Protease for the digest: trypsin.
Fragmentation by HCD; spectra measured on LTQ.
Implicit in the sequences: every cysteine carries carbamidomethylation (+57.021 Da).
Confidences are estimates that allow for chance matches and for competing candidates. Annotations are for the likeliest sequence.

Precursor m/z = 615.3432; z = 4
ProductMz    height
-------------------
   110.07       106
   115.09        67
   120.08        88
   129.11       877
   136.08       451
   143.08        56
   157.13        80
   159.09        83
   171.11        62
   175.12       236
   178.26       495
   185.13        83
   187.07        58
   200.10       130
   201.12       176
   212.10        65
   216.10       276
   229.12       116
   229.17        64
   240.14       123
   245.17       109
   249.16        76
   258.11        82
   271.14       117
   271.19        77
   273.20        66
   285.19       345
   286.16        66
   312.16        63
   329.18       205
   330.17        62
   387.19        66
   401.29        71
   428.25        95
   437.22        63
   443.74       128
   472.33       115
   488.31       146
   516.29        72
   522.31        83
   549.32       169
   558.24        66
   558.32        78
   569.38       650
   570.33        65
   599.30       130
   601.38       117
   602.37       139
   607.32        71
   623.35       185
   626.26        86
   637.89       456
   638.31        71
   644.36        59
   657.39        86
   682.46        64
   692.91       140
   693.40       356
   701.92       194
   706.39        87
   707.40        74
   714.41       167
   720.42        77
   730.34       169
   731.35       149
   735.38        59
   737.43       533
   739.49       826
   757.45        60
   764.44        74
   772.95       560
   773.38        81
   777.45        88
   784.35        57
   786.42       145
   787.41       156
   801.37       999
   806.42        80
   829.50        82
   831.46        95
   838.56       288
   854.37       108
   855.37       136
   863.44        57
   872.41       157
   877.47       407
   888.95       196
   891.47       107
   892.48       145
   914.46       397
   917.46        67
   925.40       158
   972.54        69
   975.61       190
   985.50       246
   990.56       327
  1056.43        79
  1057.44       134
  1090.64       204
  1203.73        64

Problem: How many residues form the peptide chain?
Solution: The peptide has 23 residues.

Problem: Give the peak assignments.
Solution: y1 at 175.12 | y3 at 401.29 | y4 at 472.33 | y5 at 569.38 | y5^2 at 285.19 | y6 at 682.46 | y7 at 739.49 | y8 at 838.56 | y9 at 975.61 | y9^2 at 488.31 | y10 at 1090.64 | y11 at 1203.73 | y11^2 at 602.37 | y12^2 at 637.89 | y13^2 at 701.92 | y14^2 at 737.43 | y15^2 at 772.95 | y16^2 at 829.50 | b5 at 599.30 | b6 at 730.34 | b7 at 801.37 | b8 at 914.46 | b9 at 985.50 | b17^2 at 888.95 | y13-H2O^2 at 692.91 | y13-NH3^2 at 693.40 | y15-NH3^2 at 764.44 | b7-NH3 at 784.35 | a2 at 249.16 | a7 at 773.38 | int AA-CO at 115.09 | int AA at 143.08 | int AI-CO at 157.13 | int GL at 171.11 | int AI at 185.13 | int AQ at 200.10 | int LD-CO at 201.12 | int LD at 229.12 | int AAQ at 271.14 | int ALDH at 437.22 | H immonium at 110.07 | Y immonium at 136.08

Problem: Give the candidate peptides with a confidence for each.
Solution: YLNHAMAIAAQALDHVGLPAIIR
Confidence: 0.99